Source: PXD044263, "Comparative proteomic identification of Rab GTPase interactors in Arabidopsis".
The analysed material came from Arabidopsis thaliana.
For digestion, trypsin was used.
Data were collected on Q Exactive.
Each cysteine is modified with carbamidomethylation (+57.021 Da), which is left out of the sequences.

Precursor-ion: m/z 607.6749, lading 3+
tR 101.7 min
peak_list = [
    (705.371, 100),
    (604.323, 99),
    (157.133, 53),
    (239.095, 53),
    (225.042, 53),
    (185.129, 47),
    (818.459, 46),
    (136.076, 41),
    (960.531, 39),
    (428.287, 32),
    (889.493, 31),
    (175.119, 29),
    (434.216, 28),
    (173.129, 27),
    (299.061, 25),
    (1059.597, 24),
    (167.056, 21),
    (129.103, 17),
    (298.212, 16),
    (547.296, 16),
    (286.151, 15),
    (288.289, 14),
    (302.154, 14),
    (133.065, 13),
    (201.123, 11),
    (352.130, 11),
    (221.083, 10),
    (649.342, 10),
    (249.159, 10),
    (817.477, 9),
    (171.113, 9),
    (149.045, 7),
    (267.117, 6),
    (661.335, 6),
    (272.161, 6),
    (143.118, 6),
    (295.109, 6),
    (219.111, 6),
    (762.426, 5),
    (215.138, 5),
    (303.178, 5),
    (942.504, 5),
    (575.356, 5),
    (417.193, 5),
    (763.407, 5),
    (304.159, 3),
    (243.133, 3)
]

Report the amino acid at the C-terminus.
R (arginine).

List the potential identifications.
ALLYMGIVAALTGLMQR [0.99]

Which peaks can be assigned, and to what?
705.371  y6
604.323  y5
157.133  a2
185.129  b2
818.459  y7
136.076  imm(Y)
960.531  y9
889.493  y8
175.119  y1
434.216  y3
1059.597  y10
298.212  b3
547.296  y4
286.151  y2-NH3
302.154  internal MGI
352.130  internal YMG
649.342  b6
171.113  internal GI
267.117  internal YM-CO
272.161  internal LTG
143.118  internal GI-CO
295.109  internal YM
762.426  b7
215.138  internal LT
303.178  y2
417.193  y3-NH3

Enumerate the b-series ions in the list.
b2, b3, b6 and b7.

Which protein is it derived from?
Probable transmembrane ascorbate ferrireductase 3 (CYB561C, Q67ZF6), residues 169 to 185 (shared; other genes: 2).

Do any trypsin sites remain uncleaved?
Missed sites: 0.